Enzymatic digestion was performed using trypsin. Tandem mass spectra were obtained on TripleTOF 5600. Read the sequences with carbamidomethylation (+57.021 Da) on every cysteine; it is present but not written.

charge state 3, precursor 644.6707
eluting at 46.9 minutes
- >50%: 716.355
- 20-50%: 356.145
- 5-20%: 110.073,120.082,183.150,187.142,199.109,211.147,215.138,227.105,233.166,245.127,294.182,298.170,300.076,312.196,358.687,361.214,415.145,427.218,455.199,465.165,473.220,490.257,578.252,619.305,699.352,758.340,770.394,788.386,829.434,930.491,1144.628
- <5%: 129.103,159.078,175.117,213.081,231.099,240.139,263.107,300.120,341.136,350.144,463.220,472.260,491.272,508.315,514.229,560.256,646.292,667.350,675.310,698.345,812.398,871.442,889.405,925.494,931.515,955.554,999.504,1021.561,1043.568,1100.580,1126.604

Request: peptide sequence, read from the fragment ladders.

Neutral mass 1930.990 Da (precursor m/z 644.6707, 3+).

y fragments, read from the C-terminus, starting with one water and one proton (19.018):
y1 175.117: +156.099 = R
y(n) 361.214: +186.097 = a gap that may be W, or S + V (this step gives no order)
y(n) 490.257: +129.043 = E
y(n) 619.305: +129.048 = E
y(n) 716.355: +97.050 = P
y(n) 829.434: +113.079 = L/I
y(n) 930.491: +101.057 = T
y(n) 1043.568: +113.077 = L/I
y(n) 1144.628: +101.060 = T
Step from the final y ion to the whole peptide (MH+): 787.37 = a gap of unknown composition

With a proton (1.007) as the starting point, the b ladder from the N-terminus reads:
b(n) 463.220: +462.213 = a gap of unknown composition
b(n) 578.252: +115.032 = D
b(n) 675.310: +97.058 = P
b(n) 788.386: +113.076 = L/I

Result: [462.213 Da]DPLTLTLPEE[186.097 Da]R, incomplete where a mass is shown. Mass does not tell L from I, so L stands for either.

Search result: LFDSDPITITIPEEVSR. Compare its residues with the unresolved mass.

LFDS accounts for the 462.213 gap (calc. 462.211).
VS accounts for the 186.097 gap (calc. 186.100).
The peptide's calculated mass is 1930.989 Da.

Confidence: 0.99
Peak annotations: y6 716.355, PEE internal 356.145, PE internal 227.105, y8 930.491, a2 233.166, IT-CO internal 187.142, y4 490.257, y5 619.305, y7 829.434, b5 578.252, immonium F 120.082, DPIT internal 427.218, b7 788.386, PE-CO internal 199.109, FDSD internal 465.165, y10 1144.628, y3 361.214, IT internal 215.138, y2-NH3 245.127, y6²⁺ 358.687, DSDP internal 415.145, y14-NH3²⁺ 770.394, y4-H2O 472.260, y6-H2O 698.345, y1 175.117, SDP internal 300.120, b4 463.220, y9 1043.568, b6 675.310, y10-H2O 1126.604